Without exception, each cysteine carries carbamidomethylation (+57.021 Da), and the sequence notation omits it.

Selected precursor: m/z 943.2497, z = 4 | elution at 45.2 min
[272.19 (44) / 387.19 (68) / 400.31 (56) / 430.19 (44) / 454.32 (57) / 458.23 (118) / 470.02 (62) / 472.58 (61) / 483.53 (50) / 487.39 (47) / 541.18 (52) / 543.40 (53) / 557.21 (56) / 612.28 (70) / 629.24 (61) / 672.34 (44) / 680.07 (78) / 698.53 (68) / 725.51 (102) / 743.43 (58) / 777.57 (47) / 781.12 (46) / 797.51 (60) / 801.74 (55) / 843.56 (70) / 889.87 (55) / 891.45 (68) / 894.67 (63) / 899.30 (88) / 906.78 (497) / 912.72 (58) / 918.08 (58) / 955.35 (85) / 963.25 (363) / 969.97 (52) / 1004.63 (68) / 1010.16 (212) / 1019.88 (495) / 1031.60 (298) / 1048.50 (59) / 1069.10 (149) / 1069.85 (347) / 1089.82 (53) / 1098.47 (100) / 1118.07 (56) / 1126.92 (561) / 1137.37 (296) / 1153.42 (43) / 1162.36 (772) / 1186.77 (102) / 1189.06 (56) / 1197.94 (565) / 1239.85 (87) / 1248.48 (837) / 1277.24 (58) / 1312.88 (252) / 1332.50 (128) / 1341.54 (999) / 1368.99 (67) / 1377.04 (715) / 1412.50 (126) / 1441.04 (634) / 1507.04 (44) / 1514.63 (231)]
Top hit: AAEADATLFGAAGETAADVILPLREAVDSFVNIRPAK
Est. probability: 0.99
Competing matches: none
Calculated monoisotopic mass: 3768.9687 Da; Mass error: +0.3 ppm; Order taken from the database: A1-E3, A4-D5, A6-L8, G13-E14, P22-D28, S29-F30, N32-K37
Peaks accounted for:
- 698.53: y6
- 797.51: y7
- 1031.60: y9
- 906.78: y16^2+
- 963.25: y17^2+
- 1019.88: y18^2+
- 1069.10: y19^2+
- 1126.92: y20^2+
- 1162.36: y21^2+
- 1197.94: y22^2+
- 1248.48: y23^2+
- 1341.54: y25^2+
- 894.67: y25^3+
- 1377.04: y26^2+
- 1412.50: y27^2+
- 1441.04: y28^2+
- 1514.63: y29^2+
- 1010.16: y29^3+
- 272.19: b3
- 458.23: b5
- 743.43: b8
- 454.32: y4-NH3
- 1332.50: y25-H2O^2+
- 1137.37: y33-H2O^3+
- 612.28: b7-H2O
- 725.51: b8-H2O
- 430.19: a5
- 1312.88: b27^2+ or y24^2+

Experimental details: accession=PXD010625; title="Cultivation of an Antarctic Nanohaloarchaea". Sample conditions: run type: fraction series; organism: Candidatus Nanohaloarchaeum antarcticus with Halorubrum lacusprofundi (enrichment co-culture); material: cells (whole cell protein extract); extract: SDS-PAGE gel slice, in-gel trypsin digest; fraction: gel slice below 52 kDa. Proteins were digested with trypsin. Data were collected on Orbitrap Fusion Lumos. Fragments were measured at unit resolution, so match them within 0.5 m/z.